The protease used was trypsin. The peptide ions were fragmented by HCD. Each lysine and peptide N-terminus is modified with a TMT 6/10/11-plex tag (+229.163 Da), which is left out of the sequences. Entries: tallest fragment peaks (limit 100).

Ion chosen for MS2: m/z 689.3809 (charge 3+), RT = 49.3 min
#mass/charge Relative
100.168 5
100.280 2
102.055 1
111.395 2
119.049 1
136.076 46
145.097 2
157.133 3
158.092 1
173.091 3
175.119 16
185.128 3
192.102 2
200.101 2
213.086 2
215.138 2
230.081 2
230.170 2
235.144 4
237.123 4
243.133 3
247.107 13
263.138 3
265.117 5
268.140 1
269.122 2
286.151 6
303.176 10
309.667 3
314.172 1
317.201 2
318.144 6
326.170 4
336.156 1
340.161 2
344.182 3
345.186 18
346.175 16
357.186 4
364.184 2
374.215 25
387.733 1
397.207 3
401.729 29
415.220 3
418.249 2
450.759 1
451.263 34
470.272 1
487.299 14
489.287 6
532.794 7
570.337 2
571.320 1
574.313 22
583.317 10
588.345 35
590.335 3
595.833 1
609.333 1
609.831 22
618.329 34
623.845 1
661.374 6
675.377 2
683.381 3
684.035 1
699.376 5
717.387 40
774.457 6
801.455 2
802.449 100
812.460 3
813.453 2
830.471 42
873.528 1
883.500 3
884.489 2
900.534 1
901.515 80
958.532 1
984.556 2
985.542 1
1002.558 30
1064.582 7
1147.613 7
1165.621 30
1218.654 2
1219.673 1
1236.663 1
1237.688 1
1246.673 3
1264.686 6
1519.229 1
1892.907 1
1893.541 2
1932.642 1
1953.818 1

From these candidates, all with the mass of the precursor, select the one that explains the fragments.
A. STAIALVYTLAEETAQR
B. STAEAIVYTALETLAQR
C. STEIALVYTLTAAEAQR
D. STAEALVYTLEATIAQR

Pick B, STAEAIVYTALETLAQR.

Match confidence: very likely, 90%
Fragment ions: 175.119 y1, 303.176 y2, 374.215 y3, 487.299 y4, 588.345 y5, 717.387 y6, 830.471 y7, 451.263 y8^2, 1002.558 y9, 583.317 y10^2, 1264.686 y11, 317.201 b1, 418.249 b2, 489.287 b3, 618.329 b4, 802.449 b6, 901.515 b7, 1064.582 b8, 1165.621 b9, 1236.663 b10, 158.092 y1-NH3, 286.151 y2-NH3, 357.186 y3-NH3, 470.272 y4-NH3, 570.337 y5-H2O, 571.320 y5-NH3, 699.376 y6-H2O, 812.460 y7-H2O, 813.453 y7-NH3, 884.489 y8-NH3, 574.313 y10-H2O^2, 1246.673 y11-H2O, 623.845 y11-H2O^2, 883.500 b7-H2O, 1147.613 b9-H2O, 1218.654 b10-H2O, 590.335 a4, 774.457 a6, 873.528 a7, 683.381 parent-H2O^3, 145.097 TA-CO internal, 157.133 AI-CO internal, 173.091 TA internal, 185.128 AI internal, 200.101 AQ internal, 215.138 TL internal, 235.144 VY-CO internal, 237.123 YT-CO internal, 243.133 LE internal, 247.107 YT-H2O internal, 263.138 VY internal, 265.117 YT internal, 314.172 EAI internal, 318.144 YTA-H2O internal, 326.170 LET-H2O internal, 336.156 YTA internal, 344.182 LET internal, 346.175 VYT-H2O internal, 364.184 VYT internal, 415.220 TALE internal, 102.055 Imm-E, 136.076 Imm-Y, 230.170 cleaved tag